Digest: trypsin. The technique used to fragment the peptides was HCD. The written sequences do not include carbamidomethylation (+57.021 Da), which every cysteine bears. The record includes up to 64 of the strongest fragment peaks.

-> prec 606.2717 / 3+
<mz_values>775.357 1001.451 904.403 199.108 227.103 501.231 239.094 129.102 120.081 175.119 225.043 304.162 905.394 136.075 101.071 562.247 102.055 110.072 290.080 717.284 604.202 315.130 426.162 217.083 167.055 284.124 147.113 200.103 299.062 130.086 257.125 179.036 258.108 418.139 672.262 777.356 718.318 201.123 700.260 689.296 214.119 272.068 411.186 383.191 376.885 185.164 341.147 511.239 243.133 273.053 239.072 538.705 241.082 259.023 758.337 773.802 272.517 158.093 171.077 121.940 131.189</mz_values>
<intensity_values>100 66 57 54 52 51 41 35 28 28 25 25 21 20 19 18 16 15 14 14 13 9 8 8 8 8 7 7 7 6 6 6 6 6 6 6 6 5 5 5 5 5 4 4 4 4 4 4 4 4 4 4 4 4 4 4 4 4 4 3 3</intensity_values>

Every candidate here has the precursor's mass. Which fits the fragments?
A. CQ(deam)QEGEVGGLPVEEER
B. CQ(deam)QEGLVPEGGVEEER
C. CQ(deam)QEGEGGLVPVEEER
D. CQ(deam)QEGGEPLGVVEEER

Final answer: B, CQ(deam)QEGLVPEGGVEEER.

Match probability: 0.98
Fragment assignments: 175.119: y1; 304.162: y2; 562.247: y4; 775.357: y7; 904.403: y8; 1001.451: y9; 501.231: y9++; 290.080: b2; 418.139: b3; 604.202: b5; 717.284: b6; 158.093: y1-NH3; 758.337: y7-NH3; 272.068: b2-H2O; 273.053: b2-NH3; 700.260: b6-NH3; 689.296: a6; 199.108: internal-PE-CO; 214.119: internal-GGV; 227.103: internal-PE; 258.108: internal-Q(deam)Q; 284.124: internal-PEG; 315.130: internal-QEG; 341.147: internal-PEGG; 383.191: internal-VPEG; 101.071: imm. Q; 102.055: imm. E